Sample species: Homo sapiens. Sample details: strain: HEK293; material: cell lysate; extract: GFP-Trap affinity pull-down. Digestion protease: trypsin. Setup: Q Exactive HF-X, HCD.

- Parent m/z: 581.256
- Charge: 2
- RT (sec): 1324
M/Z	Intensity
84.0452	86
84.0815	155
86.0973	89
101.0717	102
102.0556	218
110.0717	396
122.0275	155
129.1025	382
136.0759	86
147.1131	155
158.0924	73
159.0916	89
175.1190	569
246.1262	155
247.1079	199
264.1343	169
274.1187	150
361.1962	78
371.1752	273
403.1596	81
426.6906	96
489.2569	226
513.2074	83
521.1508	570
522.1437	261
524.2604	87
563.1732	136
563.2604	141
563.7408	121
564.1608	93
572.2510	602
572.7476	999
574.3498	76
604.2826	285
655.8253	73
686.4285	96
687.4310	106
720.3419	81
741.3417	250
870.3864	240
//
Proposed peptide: QYEHDQWR
Estimated probability: 0.99
Close rivals: none
Modified residues: none
Molecular formula: C51H68N16O16
Theoretical neutral mass: 1160.4999 Da
Matched intensity: 61%
Bonds covered: 6 of 7
Protein: Constitutive coactivator of peroxisome proliferator-activated receptor gamma (FAM120B, Q96EK7)
Measured neutral mass: 1160.497 Da
Residues whose order the peaks leave open: Q1-Y2
Marked peaks: 175.12 -> y1; 361.20 -> y2; 489.26 -> y3; 604.28 -> y4; 741.34 -> y5; 371.18 -> y5++; 870.39 -> y6; 158.09 -> y1-NH3; 426.69 -> y6-H2O++; 274.12 -> b2-H2O; 403.16 -> b3-H2O; 101.07 -> a1; 264.13 -> a2; 572.25 -> p-H2O++; 572.75 -> p-NH3++; 84.05 -> Imm-E-H2O; 102.06 -> Imm-E; 110.07 -> Imm-H; 136.08 -> Imm-Y; 159.09 -> Imm-W